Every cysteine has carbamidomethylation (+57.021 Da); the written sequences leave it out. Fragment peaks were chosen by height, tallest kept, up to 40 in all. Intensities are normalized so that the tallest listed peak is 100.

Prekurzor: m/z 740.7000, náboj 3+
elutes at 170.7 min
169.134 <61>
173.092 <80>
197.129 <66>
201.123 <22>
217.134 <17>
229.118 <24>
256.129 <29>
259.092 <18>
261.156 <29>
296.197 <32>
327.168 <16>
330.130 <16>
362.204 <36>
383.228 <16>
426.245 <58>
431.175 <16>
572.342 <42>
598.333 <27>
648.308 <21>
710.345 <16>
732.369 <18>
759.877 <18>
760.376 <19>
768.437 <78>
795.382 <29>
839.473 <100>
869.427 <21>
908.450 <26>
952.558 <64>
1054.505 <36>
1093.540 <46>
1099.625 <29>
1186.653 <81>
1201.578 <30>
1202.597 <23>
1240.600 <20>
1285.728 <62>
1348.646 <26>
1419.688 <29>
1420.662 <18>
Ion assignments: 261.156 -> y3 | 362.204 -> y4 | 572.342 -> y6 | 732.369 -> y7 | 869.427 -> y8 | 1054.505 -> y10 | 1201.578 -> y11 | 1348.646 -> y12 | 1419.688 -> y13 | 710.345 -> y13++ | 759.877 -> y14++ | 173.092 -> b2 | 256.129 -> b3-H2O | 327.168 -> b4-H2O | 330.130 -> int. AEE | 431.175 -> int. TAEE | 760.376 -> y14++ isotope
Interpretation: TATAEEVVAFFGQHCPITGGK - secure, 99%
Elemental formula: C98H150N26O31S
Error: +4.5 ppm
Cleavages seen: 11 of 20
From protein: Epithelial splicing regulatory protein 1 (ESRP1, Q6NXG1)
Residues: 336-356
Taxon: Homo sapiens
Measured neutral mass: 2219.078 Da
Looks chimeric with: PVVSFIAGLTAPPGR, 2+, precursor 741.43. Ions: 197.129 -> b2 | 296.197 -> b3 | 383.228 -> b4 | 426.245 -> y4 | 598.333 -> y6 | 768.437 -> y8 | 839.473 -> y9 | 952.558 -> y10 | 1099.625 -> y11 | 1186.653 -> y12 | 1285.728 -> y13

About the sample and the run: Sample from Homo sapiens. Fragmentation mode: HCD.